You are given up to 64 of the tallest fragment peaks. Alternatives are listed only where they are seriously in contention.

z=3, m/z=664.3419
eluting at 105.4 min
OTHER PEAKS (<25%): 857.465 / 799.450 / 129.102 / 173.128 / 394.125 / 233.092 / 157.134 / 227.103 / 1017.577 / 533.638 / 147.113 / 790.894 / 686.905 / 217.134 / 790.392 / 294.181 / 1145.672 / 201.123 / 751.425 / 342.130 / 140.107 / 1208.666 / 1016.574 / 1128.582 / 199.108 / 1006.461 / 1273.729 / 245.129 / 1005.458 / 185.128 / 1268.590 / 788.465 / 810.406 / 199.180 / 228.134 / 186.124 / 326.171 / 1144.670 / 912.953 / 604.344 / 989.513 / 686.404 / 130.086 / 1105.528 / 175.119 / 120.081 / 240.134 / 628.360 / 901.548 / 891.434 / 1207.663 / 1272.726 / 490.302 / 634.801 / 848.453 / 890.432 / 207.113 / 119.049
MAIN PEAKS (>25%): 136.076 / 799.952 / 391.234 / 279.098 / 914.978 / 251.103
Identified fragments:
120.081: immonium F
129.102: y1-H2O
130.086: y1-NH3
136.076: immonium Y
147.113: y1
199.108: internal PE-CO
217.134: internal PF-CO
227.103: internal PE
228.134: internal VQ
245.129: internal PF
251.103: a2
279.098: b2
294.181: y2
326.171: internal PEV
342.130: internal DPE
391.234: y3
394.125: b3
490.302: y4
604.344: y5
628.360: y10-NH3 2+
686.404: y11 2+
788.465: y6
799.450: y13 2+
848.453: y14-NH3 2+
901.548: y7
1016.574: y8
1144.670: y9
1272.726: y10
1273.729: y10 iso1
What it could be: {"YDDPEVQKDIK(prop)NVPFK": "90%"}
Modifications: propionylation on K11 | Elemental formula: C91H139N21O29 | Precursor error: -0.4 ppm | Explained intensity: 52% | Bonds covered: 13 of 15 | From protein: Stress-70 protein, mitochondrial (HSPA9, P38646) | Protein positions: 128-143 | Order not shown by the fragments: Y1-D2, P4-E5

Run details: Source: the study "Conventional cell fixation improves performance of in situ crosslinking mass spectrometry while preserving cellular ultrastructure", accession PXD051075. Species listed for the study: Escherichia coli and Homo sapiens. Recorded for this sample: strain: A549; material: cells; treatment: no fixation; dose: 1 mM labeling reagent; time: 30 min labeling; medium: Ham's F-12K with 10% FBS. The protease here was trypsin. Peptides were fragmented with HCD and the spectra were recorded on Orbitrap Eclipse.